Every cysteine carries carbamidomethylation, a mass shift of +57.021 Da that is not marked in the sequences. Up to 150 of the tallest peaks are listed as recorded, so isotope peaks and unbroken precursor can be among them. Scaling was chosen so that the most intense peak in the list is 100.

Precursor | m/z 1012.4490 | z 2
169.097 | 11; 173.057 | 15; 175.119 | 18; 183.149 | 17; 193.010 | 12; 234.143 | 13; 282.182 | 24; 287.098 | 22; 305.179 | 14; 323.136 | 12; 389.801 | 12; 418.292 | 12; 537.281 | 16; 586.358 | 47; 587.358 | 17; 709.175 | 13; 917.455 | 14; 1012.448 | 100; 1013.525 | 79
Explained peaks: 234.14 = y2+ +SK | 305.18 = y3+ +A | 586.36 = y6+ +PLA | 917.46 = y9+ +SED | 173.06 = b2+ +GD | 287.10 = b3+ +N | 1012.45 = precursor++ | 282.18 = PLA internal | 587.36 = y6+ 13C
Leading candidate: GDNVTACSGSGTSEDPLAASK (prob. 0.90)
Molecular formula: C79H130N24O36S | Mass error: +1.7 ppm | Explained intensity: 57% | Backbone bonds with an ion: 6 of 20 | Protein's organism: Chlamydomonas reinhardtii | Measured neutral mass: 2022.883 Da

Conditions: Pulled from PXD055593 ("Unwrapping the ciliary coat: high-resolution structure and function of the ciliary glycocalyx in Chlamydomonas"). The sample under study is from Chlamydomonas reinhardtii. Enzyme: trypsin. Fragmentation: HCD; instrument: Q Exactive HF.